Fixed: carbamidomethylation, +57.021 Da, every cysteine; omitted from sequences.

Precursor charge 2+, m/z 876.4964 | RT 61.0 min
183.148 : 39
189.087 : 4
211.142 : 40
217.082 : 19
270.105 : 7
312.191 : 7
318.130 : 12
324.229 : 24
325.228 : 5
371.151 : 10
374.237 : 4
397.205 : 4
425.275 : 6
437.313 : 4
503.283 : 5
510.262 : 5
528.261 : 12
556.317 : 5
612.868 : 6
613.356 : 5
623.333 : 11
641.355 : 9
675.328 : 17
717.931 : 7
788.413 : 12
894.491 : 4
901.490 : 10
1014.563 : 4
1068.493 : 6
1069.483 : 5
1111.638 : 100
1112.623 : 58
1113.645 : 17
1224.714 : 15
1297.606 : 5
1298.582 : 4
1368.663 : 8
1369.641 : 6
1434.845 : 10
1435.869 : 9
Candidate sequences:
* SETPILPILIGDEGVAK (prob. 0.99)
Modified residues: none
Formula: C79H134N18O26
Theoretical neutral mass: 1750.9717 Da
Explained intensity: 73%
Taxon: Bacillus subtilis
Assignments: 183.148 is internal PI-CO, 189.087 is a(2), 211.142 is internal PI, 217.082 is b(2), 312.191 is internal TPI, 318.130 is b(3), 324.229 is internal PIL, 374.237 is y(4), 425.275 is internal TPIL, 437.313 is internal ILPI, 503.283 is y(5), 510.262 is b(5)-H2O, 528.261 is b(5), 556.317 is y(11)(2+), 612.868 is y(12)(2+), 613.356 is a(6), 623.333 is b(6)-H2O, 641.355 is b(6), 675.328 is y(7), 717.931 is y(14)(2+), 788.413 is y(8), 901.490 is y(9), 1014.563 is y(10), 1111.638 is y(11), 1224.714 is y(12), 1434.845 is y(14)

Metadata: This sample is of Bacillus subtilis origin. Digestion: trypsin. Data acquired on Q Exactive.